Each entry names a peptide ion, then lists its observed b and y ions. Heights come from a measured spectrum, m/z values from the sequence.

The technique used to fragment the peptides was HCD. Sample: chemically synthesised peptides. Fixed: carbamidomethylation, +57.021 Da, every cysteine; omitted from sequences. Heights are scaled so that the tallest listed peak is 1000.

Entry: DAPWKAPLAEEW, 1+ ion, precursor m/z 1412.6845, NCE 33
187.071:11 b2
205.097:44 y1
334.140:41 y2
463.182:21 y3
470.203:150 b4
534.219:44 y4
598.298:150 b5
647.304:12 y5
669.336:1000 b6
744.356:583 y6
766.388:49 b7
815.393:211 y7
879.472:48 b8
943.488:120 y8
950.509:58 b9
1079.552:36 b10
1129.568:17 y9
1208.595:46 b11
1226.620:92 y10
1297.658:46 y11

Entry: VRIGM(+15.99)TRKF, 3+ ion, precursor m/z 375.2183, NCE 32
166.086:703 y1
213.645:44 b4^2
225.645:160 y3^2
256.177:749 b2
276.169:145 y4^2
287.163:37 b5^2
294.181:148 y2
337.686:37 b6^2
349.686:45 y5^2
369.261:74 b3
378.197:68 y6^2
415.737:228 b7^2
426.282:1000 b4
450.282:372 y3
479.784:375 b8^2
512.790:186 y8^2
551.330:607 y4
573.318:59 b5
674.365:110 b6
755.387:90 y6

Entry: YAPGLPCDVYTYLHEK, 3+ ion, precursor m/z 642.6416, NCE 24
147.113:16 y1
207.111:708 y3^2
235.108:489 b2
263.653:4 y4^2
276.155:43 y2
332.160:7 b3
345.184:20 y5^2
389.182:12 b4
395.708:59 y6^2
413.214:66 y3
477.240:115 y7^2
502.266:49 b5
526.298:61 y4
526.774:36 y8^2
584.288:8 y9^2
599.319:2 b6
664.303:13 y10^2
689.362:91 y5
712.829:578 y11^2
759.349:3 b7
769.371:59 y12^2
790.409:152 y6
797.882:71 y13^2
825.885:2 b14^2
846.409:1000 y14^2
874.376:7 b8
881.927:39 y15^2
953.473:150 y7
973.445:6 b9
1052.541:20 y8
1136.508:2 b10
1167.568:18 y9
1327.599:7 y10
1424.651:47 y11
1594.757:2 y13

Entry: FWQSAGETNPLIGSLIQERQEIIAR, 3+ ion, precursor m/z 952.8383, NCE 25
175.119:29 y1
334.155:66 b2
443.267:23 y7^2
462.214:46 b3
472.324:21 y4
549.246:158 b4
571.817:17 y9^2
620.283:16 b5
628.359:11 y10^2
677.304:97 b6
728.418:18 y12^2
756.928:148 y13^2
813.470:47 y14^2
918.539:702 y16^2
1021.437:38 b9
1090.605:1000 y19^2
1154.635:505 y21^2

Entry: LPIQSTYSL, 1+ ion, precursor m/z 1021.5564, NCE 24
211.144:51 b2
219.134:8 y2
324.228:30 b3
382.197:9 y3
452.287:488 b4
483.245:14 y4
539.319:355 b5
570.277:23 y5
640.366:413 b6
698.336:369 y6
803.430:1000 b7
811.420:63 y7
890.462:533 b8
908.472:214 y8

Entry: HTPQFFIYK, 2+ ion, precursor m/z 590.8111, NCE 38
147.113:481 y1
232.616:16 b4^2
239.114:1000 b2
306.150:19 b5^2
310.176:612 y2
423.260:120 y3
464.225:157 b4
471.758:26 y7^2
570.329:162 y4
611.294:187 b5
717.397:145 y5
758.362:115 b6
845.456:47 y6
871.446:32 b7
942.508:222 y7
1043.556:38 y8

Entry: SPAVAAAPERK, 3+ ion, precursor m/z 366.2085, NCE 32
147.113:20 y1
152.111:17 y2^2
185.092:146 b2
256.129:121 b3
265.158:530 y4^2
300.677:84 y5^2
303.214:106 y2
336.195:35 y6^2
355.198:62 b4
371.714:79 y7^2
421.248:29 y8^2
426.235:154 b5
432.257:185 y3
456.767:15 y9^2
497.272:80 b6
529.309:1000 y4
600.346:199 y5
671.383:214 y6
742.421:301 y7
841.489:27 y8
912.526:20 y9

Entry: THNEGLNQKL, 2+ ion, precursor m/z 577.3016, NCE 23
239.114:615 b2
260.197:181 y2
353.157:247 b3
511.754:322 b9^2
526.778:376 y9^2
652.305:224 b6
801.446:207 y7
894.406:583 b8
915.489:1000 y8

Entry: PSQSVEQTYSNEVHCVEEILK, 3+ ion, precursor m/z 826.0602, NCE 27
147.113:233 y1
185.092:273 b2
260.197:221 y2
313.151:331 b3
373.281:68 y3
400.183:282 b4
499.251:152 b5
502.324:64 y4
514.266:240 y8^2
563.800:93 y9^2
628.294:138 b6
631.366:69 y5
728.859:157 y12^2
793.858:92 b14^2
810.390:307 y13^2
860.914:393 y14^2
890.465:159 y7
923.407:104 b16^2
924.943:281 y15^2
987.929:97 b17^2
989.465:1000 y16^2
1027.524:258 y8
1038.999:397 y17^2
1052.450:193 b18^2
1082.515:718 y18^2
1108.992:96 b19^2
1126.593:104 y9
1146.544:223 y19^2
1190.060:456 y20^2
1350.581:105 b12

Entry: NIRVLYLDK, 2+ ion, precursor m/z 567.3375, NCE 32
147.113:831 y1
228.134:53 b2
242.156:15 b4^2
262.140:1000 y2
298.698:35 b5^2
375.224:253 y3
380.229:35 b6^2
384.235:139 b3
436.771:7 b7^2
453.774:16 y7^2
483.304:108 b4
494.285:10 b8^2
510.316:29 y8^2
538.287:176 y4
596.388:560 b5
651.371:52 y5
750.440:69 y6
759.451:963 b6
872.535:664 b7
906.541:69 y7
987.562:976 b8
1019.625:5 y8